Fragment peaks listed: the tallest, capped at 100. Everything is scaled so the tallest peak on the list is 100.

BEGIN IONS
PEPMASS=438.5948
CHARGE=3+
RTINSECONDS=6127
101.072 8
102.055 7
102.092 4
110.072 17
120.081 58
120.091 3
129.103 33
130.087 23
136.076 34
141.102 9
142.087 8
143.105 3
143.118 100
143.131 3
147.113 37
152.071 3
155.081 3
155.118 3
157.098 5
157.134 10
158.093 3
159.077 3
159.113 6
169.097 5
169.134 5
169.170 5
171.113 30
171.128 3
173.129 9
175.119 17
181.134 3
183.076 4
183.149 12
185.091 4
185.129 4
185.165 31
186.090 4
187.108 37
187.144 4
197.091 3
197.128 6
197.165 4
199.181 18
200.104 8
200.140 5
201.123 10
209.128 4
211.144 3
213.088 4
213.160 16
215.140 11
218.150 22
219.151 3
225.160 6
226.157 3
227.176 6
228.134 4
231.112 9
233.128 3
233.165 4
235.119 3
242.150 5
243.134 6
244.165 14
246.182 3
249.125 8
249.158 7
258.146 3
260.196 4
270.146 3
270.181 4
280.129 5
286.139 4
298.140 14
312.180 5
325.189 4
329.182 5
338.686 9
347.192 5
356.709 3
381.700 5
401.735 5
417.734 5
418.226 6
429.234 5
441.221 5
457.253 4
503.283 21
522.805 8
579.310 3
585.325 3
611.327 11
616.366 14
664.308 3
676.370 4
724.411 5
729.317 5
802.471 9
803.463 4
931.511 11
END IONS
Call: GIVLEK[+58.0055]IGVEAK - 75%
Peak assignments: 147.113 [y(1)] | 218.150 [y(2)] | 347.192 [y(3)] | 503.283 [y(5)] | 616.366 [y(6)] | 802.471 [y(7)] | 401.735 [y(7)++] | 931.511 [y(8)] | 522.805 [y(9)++] | 171.113 [b(2)] | 270.181 [b(3)] | 129.103 [y(1)-H2O] | 130.087 [y(1)-NH3] | 200.140 [y(2)-H2O] | 201.123 [y(2)-NH3] | 329.182 [y(3)-H2O] | 429.234 [y(4)-NH3] | 457.253 [y(8)-H2O++] | 143.118 [a(2)] | 286.139 [GVE internal] | 102.055 [immonium E] | 219.151 [y(2) isotope]

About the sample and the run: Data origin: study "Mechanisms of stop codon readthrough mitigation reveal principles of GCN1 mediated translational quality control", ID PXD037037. Species listed for the study: Caenorhabditis elegans and Homo sapiens. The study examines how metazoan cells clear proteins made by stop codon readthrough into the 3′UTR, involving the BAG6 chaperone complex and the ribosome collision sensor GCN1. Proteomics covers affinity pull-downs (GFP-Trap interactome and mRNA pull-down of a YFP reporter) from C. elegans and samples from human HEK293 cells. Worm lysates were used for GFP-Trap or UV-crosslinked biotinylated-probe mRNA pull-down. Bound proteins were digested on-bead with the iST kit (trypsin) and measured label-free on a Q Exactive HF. The enzyme used for digestion was trypsin. MS instrument: Q Exactive HF | fragmentation: HCD.